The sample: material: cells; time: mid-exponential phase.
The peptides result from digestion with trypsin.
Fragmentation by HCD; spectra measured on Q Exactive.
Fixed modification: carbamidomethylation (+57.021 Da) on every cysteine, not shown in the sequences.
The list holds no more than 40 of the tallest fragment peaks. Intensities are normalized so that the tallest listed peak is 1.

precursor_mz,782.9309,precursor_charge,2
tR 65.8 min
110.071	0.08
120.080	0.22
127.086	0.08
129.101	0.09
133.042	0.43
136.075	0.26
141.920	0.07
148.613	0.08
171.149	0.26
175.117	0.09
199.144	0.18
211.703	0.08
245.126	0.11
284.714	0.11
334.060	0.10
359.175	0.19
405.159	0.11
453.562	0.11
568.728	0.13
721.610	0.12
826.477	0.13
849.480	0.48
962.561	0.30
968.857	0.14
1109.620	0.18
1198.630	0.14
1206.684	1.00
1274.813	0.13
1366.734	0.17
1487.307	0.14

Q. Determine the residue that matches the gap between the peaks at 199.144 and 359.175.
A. The gap equals 160.031 and corresponds to cysteine (C) with carbamidomethylation, which has a residue mass of 160.031.

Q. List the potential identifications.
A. VVCPFLSDVFLIR
P(correct): 99%

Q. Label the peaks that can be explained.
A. {"F immonium": 120.080, "C(cam) immonium": 133.042, "a2": 171.149, "y1": 175.117, "b2": 199.144, "int(PF)": 245.126, "b3": 359.175, "int(CPF)": 405.159, "y7": 849.480, "y8": 962.561, "y9": 1109.620, "y10": 1206.684, "y11": 1366.734}

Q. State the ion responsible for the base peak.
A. At m/z 1206.684 the ion is y10, which denotes the last 10 residues (PFLSDVFLIR), charge 1+.

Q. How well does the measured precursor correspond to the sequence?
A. Referenced to the computed m/z of 782.9314, the error is -0.7 ppm.

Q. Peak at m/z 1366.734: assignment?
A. What appears at m/z 1366.734 is y11, namely the last 11 residues (CPFLSDVFLIR), charge 1+.

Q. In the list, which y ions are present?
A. y1, y7, y8, y9, y10 and y11.